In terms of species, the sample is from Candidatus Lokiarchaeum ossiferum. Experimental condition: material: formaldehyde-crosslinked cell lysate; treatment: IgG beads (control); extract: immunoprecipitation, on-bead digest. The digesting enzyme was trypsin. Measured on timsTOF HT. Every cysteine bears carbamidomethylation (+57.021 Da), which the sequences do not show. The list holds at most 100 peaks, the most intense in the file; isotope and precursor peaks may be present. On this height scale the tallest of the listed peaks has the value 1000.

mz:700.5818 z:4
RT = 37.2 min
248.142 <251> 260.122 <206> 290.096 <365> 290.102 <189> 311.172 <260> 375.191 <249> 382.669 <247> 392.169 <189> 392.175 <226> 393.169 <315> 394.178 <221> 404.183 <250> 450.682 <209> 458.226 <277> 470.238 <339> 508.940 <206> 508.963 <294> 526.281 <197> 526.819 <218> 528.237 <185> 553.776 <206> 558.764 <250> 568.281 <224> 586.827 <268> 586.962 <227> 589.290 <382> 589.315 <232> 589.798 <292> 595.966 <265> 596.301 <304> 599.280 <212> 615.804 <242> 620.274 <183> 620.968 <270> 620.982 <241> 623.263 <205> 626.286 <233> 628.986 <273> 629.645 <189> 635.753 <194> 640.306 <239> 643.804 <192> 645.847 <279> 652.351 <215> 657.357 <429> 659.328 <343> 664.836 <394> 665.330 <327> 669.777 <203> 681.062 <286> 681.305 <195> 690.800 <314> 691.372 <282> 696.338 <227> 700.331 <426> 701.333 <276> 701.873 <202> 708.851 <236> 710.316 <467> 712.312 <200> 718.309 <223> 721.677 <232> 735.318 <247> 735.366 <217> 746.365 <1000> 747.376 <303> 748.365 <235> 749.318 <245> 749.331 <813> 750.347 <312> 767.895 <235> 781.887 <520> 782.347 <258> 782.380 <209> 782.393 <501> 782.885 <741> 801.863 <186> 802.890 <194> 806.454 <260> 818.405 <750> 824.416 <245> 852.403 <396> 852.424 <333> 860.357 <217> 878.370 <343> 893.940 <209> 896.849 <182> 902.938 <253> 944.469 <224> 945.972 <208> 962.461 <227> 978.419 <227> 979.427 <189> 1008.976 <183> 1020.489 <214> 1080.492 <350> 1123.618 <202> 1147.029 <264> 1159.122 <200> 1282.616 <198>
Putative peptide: LSDDHISHPNIVYAASTTQEEVGCR, fairly high, 90%
Formula: C117H183N35O43S | Error: +1.8 ppm | Intensity explained: 20% | Backbone bonds with an ion: 8 of 24 | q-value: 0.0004
Fragment assignments:
392.169	y3
558.764	b10^2
620.274	y5
664.836	b12^2
696.338	precursor-NH3^4
746.365	b13^2
749.331	y6
750.347	b7-H2O
781.887	b14^2
782.393	b14^2 13C
852.403	b16-NH3^2
860.357	y7-NH3
902.938	b17-NH3^2
978.419	y8
979.427	y8 13C